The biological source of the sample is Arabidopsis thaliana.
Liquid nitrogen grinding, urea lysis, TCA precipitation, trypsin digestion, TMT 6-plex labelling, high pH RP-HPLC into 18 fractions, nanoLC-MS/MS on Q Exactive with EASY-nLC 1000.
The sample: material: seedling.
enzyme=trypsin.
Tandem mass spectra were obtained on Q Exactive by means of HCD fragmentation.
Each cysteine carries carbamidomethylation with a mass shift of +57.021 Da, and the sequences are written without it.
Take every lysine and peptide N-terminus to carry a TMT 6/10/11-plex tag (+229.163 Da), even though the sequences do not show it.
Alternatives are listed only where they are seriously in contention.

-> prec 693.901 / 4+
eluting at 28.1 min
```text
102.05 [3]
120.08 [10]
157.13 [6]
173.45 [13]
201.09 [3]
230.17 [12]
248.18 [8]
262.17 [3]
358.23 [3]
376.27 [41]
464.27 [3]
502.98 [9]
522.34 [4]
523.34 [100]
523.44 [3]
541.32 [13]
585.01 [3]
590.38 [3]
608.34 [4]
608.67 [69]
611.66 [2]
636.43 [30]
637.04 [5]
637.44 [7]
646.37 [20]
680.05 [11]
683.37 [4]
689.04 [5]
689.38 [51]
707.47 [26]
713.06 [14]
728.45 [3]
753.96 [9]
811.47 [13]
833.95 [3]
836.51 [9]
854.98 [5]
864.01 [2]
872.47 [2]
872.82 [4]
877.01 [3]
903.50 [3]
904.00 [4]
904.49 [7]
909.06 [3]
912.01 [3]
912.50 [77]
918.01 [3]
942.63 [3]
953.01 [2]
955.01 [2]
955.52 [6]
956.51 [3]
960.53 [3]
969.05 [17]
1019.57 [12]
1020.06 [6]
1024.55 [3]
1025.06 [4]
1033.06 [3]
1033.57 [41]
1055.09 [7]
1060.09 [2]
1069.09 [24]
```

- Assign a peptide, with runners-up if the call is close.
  {"QINKPRPVDDSDLEAIFK": "99%"}

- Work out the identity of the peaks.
  102.05 is imm E | 120.08 is imm F | 201.09 is int EA | 230.17 is intact tag | 262.17 is y2++ | 358.23 is b1 | 376.27 is y1 | 502.98 is b9+++ | 523.34 is y2 | 541.32 is b10+++ | 608.67 is b12+++ | 636.43 is y3 | 646.37 is b13+++ | 689.38 is b14+++ | 707.47 is y4 | 713.06 is b15+++ | 753.96 is b9++ | 811.47 is b10++ | 836.51 is y5 | 854.98 is b11++ | 903.50 is b12-H2O++ | 904.00 is b12-NH3++ | 912.50 is b12++ | 960.53 is b13-NH3++ | 969.05 is b13++ | 1024.55 is b14-H2O++ | 1025.06 is b14-NH3++ | 1033.57 is b14++ | 1060.09 is b15-H2O++ | 1069.09 is b15++

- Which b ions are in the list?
  b1, b9, b10, b11, b12, b13, b14 and b15.

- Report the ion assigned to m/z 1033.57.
  The peak at m/z 1033.57 is assigned to b14++, which represents the first 14 residues (QINKPRPVDDSDLE), charge 2+.

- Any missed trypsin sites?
  None.